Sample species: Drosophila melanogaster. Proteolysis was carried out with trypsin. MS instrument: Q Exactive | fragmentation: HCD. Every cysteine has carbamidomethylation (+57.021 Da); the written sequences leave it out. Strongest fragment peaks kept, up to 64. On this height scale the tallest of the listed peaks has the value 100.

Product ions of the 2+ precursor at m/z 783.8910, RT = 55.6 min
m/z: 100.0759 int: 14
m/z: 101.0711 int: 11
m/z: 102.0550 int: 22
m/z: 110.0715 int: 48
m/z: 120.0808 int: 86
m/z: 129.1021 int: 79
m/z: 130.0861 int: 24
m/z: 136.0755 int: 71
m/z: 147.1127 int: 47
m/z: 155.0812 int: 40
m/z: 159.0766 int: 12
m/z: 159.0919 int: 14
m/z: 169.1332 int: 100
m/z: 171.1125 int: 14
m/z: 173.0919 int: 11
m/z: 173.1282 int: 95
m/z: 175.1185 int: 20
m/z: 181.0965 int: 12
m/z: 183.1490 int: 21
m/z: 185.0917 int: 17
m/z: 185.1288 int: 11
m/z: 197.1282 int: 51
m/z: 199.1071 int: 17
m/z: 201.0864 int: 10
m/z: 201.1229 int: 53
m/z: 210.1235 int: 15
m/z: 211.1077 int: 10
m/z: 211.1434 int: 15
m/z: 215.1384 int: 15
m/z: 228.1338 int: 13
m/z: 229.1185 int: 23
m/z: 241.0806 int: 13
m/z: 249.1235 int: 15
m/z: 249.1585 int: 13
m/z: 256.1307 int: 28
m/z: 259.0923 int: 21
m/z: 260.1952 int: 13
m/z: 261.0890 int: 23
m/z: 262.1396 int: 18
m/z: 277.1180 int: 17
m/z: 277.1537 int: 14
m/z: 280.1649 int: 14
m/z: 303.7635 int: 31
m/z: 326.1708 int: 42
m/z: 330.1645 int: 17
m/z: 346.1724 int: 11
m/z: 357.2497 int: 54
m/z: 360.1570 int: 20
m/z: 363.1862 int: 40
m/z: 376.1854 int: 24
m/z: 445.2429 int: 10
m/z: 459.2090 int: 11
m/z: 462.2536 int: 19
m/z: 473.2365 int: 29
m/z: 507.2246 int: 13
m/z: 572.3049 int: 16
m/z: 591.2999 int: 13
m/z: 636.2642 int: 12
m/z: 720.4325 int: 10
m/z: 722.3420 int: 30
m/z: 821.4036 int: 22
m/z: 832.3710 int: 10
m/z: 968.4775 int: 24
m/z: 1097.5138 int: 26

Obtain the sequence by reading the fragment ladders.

A precursor at m/z 783.8910 with charge 2+ means a neutral mass of 1565.767 Da.

y ladder as read from the C-terminus, with water plus a proton (19.018) as the base:
y1 147.1127: +128.0949 = K
y2 262.1396: +115.0269 = D
y3 363.1862: +101.0466 = T
y4 462.2536: +99.0674 = V
y5 591.2999: +129.0463 = E
y6 722.3420: +131.0421 = M
y7 821.4036: +99.0616 = V
y8 968.4775: +147.0739 = F
y9 1097.5138: +129.0363 = E
Between the last y ion and the whole peptide (MH+): 469.26 = an unassigned stretch

The steps fix [469.26 Da]EFVMEVTDK, where a mass stands for residues that they leave open.

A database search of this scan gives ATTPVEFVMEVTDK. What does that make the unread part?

Gap 469.26 -> ATTPV (469.254)
The peptide's calculated mass is 1565.765 Da.

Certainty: almost certain, 99%
Annotation:
147.1127 → y1
262.1396 → y2
363.1862 → y3
462.2536 → y4
591.2999 → y5
722.3420 → y6
821.4036 → y7
968.4775 → y8
1097.5138 → y9
173.0919 → b2
129.1021 → y1-H2O
130.0861 → y1-NH3
155.0812 → b2-H2O
256.1307 → b3-H2O
326.1708 → int. PVE
330.1645 → int. EVT
360.1570 → int. VME
376.1854 → int. VEF
473.2365 → int. PVEF
507.2246 → int. EFVM
572.3049 → int. PVEFV
102.0550 → Imm-E
120.0808 → Imm-F